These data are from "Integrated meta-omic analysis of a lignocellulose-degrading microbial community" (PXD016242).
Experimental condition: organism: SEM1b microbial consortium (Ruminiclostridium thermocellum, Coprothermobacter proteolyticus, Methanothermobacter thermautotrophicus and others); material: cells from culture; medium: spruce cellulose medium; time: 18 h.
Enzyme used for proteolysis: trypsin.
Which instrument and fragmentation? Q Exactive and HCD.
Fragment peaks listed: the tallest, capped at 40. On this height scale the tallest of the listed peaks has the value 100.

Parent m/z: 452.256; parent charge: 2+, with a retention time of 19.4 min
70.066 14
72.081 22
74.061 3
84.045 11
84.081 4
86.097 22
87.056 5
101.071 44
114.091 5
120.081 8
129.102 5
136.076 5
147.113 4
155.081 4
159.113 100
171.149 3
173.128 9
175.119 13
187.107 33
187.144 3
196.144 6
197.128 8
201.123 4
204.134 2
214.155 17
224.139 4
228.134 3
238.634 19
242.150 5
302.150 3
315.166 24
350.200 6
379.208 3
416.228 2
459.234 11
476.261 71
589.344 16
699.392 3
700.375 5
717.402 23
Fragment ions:
- a2, 159.11
- y4, 476.26
- immonium Q, 101.07
- b2, 187.11
- b3, 315.17
- y6, 717.40
- immonium L/I, 86.10
- immonium V, 72.08
- y4++, 238.63
- int(QI-CO), 214.16
- y5, 589.34
- immonium P, 70.07
- y1, 175.12
- y4-NH3, 459.23
- immonium Q-NH3, 84.05
- immonium F, 120.08
- y6-NH3, 700.38
- int(QI), 242.15
- int(PG), 155.08
- int(VQ), 228.13
- y3, 379.21
- int(PGF), 302.15
Call: SVQIPGFR (prob. 99%)
Chemical formula: C41H66N12O11
Monoisotopic mass: 902.4974 Da
Intensity explained: 85%
Bond coverage: 5 of 7
Protein match: Trigger factor (tig, B5Y8Q5)
Taxon: Coprothermobacter proteolyticus
Residues whose order the peaks leave open: S1-V2, G6-F7